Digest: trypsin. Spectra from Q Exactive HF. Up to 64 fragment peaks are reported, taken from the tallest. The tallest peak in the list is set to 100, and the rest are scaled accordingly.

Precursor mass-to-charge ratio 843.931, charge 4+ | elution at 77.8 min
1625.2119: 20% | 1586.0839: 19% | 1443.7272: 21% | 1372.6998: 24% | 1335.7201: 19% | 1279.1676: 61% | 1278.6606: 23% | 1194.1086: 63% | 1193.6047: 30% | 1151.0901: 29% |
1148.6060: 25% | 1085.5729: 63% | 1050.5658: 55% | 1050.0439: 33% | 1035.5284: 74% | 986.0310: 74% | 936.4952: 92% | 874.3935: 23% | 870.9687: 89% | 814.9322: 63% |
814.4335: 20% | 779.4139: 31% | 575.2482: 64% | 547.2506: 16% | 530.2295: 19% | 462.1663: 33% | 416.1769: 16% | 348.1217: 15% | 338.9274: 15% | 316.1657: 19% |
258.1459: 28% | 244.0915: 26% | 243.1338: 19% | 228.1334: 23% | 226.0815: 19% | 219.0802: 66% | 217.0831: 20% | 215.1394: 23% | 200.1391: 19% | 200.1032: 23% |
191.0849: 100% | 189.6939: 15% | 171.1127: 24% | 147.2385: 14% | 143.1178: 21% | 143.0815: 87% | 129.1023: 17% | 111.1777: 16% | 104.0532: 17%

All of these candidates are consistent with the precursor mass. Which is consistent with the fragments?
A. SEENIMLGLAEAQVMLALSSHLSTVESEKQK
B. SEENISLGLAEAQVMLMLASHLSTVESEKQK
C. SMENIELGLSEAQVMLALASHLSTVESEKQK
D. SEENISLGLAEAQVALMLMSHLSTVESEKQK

Final answer: C, SMENIELGLSEAQVMLALASHLSTVESEKQK. Looking at matched b and y ions, we get 7 for A, 5 for B, 17 for C and 4 for D.

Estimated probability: 99%
What each peak is: imm(M) (104.0532) | y1-H2O (129.1023) | LG-CO internal (143.1178) | LG internal (171.1127) | a2 (191.0849) | AQ internal (200.1032) | NI-CO internal (200.1391) | IE-CO internal (215.1394) | SE internal (217.0831) | b2 (219.0802) | EN-H2O internal (226.0815) | NI internal (228.1334) | IE internal (243.1338) | EN internal (244.0915) | y2-NH3 (258.1459) | MLA internal (316.1657) | b3 (348.1217) | SEAQ internal (416.1769) | b4 (462.1663) | a5 (547.2506) | b5 (575.2482) | y15^2+ (814.4335) | y16^2+ (870.9687) | b8 (874.3935) | y17^2+ (936.4952) | y18^2+ (986.0310) | y9 (1035.5284) | y19^2+ (1050.0439) | y20^2+ (1085.5729) | y10 (1148.6060) | y22^2+ (1193.6047) | y22^2+ 13C (1194.1086) | y24^2+ (1278.6606) | y24^2+ 13C (1279.1676) | y12 (1372.6998) | y13 (1443.7272)